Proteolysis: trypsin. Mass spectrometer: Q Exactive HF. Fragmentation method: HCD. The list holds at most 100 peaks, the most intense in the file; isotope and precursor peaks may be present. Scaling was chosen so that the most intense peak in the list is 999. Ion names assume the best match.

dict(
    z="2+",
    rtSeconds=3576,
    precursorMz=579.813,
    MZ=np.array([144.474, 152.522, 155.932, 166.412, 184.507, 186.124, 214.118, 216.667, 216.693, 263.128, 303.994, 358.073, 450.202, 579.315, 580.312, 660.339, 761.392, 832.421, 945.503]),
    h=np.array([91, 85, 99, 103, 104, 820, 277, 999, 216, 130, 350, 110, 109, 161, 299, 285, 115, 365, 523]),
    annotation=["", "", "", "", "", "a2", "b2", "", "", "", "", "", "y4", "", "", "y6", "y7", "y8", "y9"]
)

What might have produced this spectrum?
NVLATPIMN(+0.98)GK
Confidence: very likely, 90%
Also possible: none found

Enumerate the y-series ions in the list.
y4, y6, y7, y8 and y9.

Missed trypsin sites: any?
No missed sites.